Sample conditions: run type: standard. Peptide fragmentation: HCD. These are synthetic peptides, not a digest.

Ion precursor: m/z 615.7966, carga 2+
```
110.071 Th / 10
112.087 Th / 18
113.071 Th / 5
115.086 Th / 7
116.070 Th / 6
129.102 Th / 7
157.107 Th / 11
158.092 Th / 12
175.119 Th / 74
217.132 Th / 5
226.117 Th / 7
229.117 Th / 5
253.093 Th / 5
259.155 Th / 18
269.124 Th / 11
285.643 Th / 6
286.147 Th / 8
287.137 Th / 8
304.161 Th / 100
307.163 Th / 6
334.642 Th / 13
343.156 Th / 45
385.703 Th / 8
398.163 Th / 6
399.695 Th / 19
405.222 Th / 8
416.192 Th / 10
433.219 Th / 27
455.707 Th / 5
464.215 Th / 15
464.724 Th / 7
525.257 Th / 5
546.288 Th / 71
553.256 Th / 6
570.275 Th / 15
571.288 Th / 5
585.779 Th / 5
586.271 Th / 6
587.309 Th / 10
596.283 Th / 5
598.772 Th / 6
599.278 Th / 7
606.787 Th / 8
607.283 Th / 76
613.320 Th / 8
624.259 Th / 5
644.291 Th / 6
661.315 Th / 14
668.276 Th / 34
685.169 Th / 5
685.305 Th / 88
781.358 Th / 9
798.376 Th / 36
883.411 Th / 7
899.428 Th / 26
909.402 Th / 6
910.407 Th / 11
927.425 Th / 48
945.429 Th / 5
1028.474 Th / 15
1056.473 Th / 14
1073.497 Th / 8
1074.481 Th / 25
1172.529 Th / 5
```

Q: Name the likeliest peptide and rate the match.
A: RFEHDLEER (almost certain)

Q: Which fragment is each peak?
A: 110.071 (immonium H), 112.087 (immonium R-NH3), 157.107 (y1-H2O), 158.092 (y1-NH3), 175.119 (y1), 229.117 (internal-DL), 253.093 (internal-HD), 285.643 (b4²⁺), 286.147 (y2-H2O), 287.137 (y2-NH3), 304.161 (y2), 334.642 (b5-NH3²⁺), 343.156 (b5²⁺), 399.695 (b6²⁺), 405.222 (a3), 416.192 (b3-NH3), 433.219 (b3), 455.707 (b7-NH3²⁺), 464.215 (b7²⁺), 546.288 (y4), 553.256 (b4-NH3), 570.275 (b4), 606.787 (precursor-H2O²⁺), 607.283 (precursor-NH3²⁺), 644.291 (y5-NH3), 661.315 (y5), 668.276 (b5-NH3), 685.305 (b5), 781.358 (b6-NH3), 909.402 (y7-H2O), 910.407 (b7-NH3), 927.425 (b7), 1028.474 (a8), 1056.473 (b8), 1074.481 (y8)

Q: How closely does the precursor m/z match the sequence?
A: Computed m/z 615.7967, giving -0.2 ppm error.

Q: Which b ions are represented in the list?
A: b3, b4, b5, b6, b7 and b8.

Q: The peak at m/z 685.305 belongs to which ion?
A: It is b5 at m/z 685.305: the first 5 residues (RFEHD), charge 1+.